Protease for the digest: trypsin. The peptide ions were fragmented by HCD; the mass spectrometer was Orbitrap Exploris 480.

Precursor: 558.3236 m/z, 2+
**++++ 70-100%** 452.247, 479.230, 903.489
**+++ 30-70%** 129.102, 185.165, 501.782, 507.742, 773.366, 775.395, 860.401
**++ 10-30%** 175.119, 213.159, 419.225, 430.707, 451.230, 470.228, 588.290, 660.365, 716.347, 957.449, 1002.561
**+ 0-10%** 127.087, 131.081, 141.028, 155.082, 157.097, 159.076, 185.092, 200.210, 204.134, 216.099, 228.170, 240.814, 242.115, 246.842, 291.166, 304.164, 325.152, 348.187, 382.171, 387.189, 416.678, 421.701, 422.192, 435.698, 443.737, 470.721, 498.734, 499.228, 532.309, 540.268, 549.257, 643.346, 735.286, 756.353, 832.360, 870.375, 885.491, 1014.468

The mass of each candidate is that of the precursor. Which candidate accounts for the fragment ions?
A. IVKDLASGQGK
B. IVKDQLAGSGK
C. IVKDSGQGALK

Select B (IVKDQLAGSGK). A count of matched b and y ions gives 8 for A, 12 for B and 7 for C.

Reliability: secure, 99%
Fragment ions: 204.134 [y2], 291.166 [y3], 348.187 [y4], 419.225 [y5], 532.309 [y6], 660.365 [y7], 775.395 [y8], 903.489 [y9], 452.247 [y9++], 1002.561 [y10], 501.782 [y10++], 213.159 [b2], 129.102 [y1-H2O], 643.346 [y7-NH3], 443.737 [y9-NH3++], 185.165 [a2], 216.099 [internal-AGS], 228.170 [internal-VK]
Probably co-isolated: TGPSGQHFER (2+, m/z 558.26): 159.076 [b2], 175.119 [y1], 304.164 [y2], 451.230 [y3], 588.290 [y4], 716.347 [y5], 773.366 [y6], 860.401 [y7], 957.449 [y8], 1014.468 [y9]